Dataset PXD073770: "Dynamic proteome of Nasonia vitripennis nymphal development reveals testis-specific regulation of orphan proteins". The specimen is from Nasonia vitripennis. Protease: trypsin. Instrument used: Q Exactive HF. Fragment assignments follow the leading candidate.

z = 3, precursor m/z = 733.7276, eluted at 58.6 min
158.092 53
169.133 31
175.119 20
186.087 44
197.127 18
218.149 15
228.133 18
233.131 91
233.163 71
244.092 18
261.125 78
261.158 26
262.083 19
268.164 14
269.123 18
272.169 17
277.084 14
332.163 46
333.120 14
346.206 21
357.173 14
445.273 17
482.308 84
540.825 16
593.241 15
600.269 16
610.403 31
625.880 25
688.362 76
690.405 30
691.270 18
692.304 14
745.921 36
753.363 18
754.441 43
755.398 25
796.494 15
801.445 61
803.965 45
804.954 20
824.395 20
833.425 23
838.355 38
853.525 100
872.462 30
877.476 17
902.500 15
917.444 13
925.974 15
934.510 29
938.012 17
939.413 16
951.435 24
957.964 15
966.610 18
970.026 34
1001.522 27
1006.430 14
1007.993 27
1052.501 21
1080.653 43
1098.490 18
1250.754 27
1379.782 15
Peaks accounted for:
y8	853.525
a2	233.131
y4	482.308
b2	261.125
y1-NH3	158.092
b3	332.163
y15(2+)	803.965
y14(2+)	754.441
y10	1080.653
y14-NH3(2+)	745.921
y18(2+)	970.026
y5	610.403
y13(2+)	690.405
y17(2+)	934.510
y12	1250.754
y12(2+)	625.880
y1	175.119
NM[Oxidation] internal	262.083
y9	966.610
b2-CH4SO	197.127
VQ internal	228.133
y16(2+)	877.476
y2	272.169
y10(2+)	540.825
b5	593.241
y13	1379.782
y7	796.494
y17-CH4SO(2+)	902.500
VQE internal	357.173
b6	692.304
b3-CH4SO	268.164
ANM[Oxidation] internal	333.120
b9	1006.430
Call: M[Oxidation]LANM[Oxidation]VQEGINIGSVKPLPR
Assignment confidence: confident
Modifications: oxidation on M1 and oxidation on M5
Formula: C94H163N27O29S2
Calculated mass: 2198.1551 Da
Intensity explained: 57%
Cleavages seen: 16 of 19
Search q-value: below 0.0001
Residues the ladder does not order: M1-L2, S14-V15, P17-L18
Apparently also in the isolation window: NATAVTHEDLM[Oxidation]EAINEVQAK (3+), giving b2 186.087, y2 218.149, y3 346.206, y4 445.273, y6 688.362, y7 801.445, b9 939.413, y9 1001.522, b10 1052.501